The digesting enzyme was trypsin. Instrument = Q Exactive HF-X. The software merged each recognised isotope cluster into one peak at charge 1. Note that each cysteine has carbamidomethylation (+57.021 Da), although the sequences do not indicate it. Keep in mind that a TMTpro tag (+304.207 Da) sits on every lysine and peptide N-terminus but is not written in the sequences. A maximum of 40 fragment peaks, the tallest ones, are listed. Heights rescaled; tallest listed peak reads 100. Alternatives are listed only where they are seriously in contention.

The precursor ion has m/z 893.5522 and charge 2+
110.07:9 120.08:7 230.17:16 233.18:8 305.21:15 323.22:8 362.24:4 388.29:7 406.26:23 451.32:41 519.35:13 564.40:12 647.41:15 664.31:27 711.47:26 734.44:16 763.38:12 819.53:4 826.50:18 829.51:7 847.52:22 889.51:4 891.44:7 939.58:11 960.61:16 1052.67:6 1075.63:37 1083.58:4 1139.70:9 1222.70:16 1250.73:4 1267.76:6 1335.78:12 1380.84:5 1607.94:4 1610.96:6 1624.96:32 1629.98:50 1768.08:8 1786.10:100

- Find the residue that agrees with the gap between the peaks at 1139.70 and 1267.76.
  The spacing of 128.06 matches glutamine (Q), whose residue mass is 128.06.

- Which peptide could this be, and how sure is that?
  #1 TIQSLIDFIK: 99%

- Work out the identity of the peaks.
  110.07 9 unassigned
120.08 7 Imm-F
230.17 16 unassigned
233.18 8 unassigned
305.21 15 intact tag
323.22 8 unassigned
362.24 4 unassigned
388.29 7 unassigned
406.26 23 b1
451.32 41 y1
519.35 13 b2
564.40 12 y2
647.41 15 b3
664.31 27 unassigned
711.47 26 y3
734.44 16 b4
763.38 12 unassigned
819.53 4 a5
826.50 18 y4
829.51 7 b5-H2O
847.52 22 b5
889.51 4 unassigned
891.44 7 unassigned
939.58 11 y5
960.61 16 b6
1052.67 6 y6
1075.63 37 b7
1083.58 4 unassigned
1139.70 9 y7
1222.70 16 b8
1250.73 4 y8-NH3
1267.76 6 y8
1335.78 12 b9
1380.84 5 y9
1607.94 4 unassigned
1610.96 6 unassigned
1624.96 32 unassigned
1629.98 50 unassigned
1768.08 8 unassigned
1786.10 100 prec

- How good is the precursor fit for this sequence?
  Theoretical m/z = 893.5521, thus error = +0.1 ppm.

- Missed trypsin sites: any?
  Zero.

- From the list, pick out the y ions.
  y1, y2, y3, y4, y5, y6, y7, y8 and y9.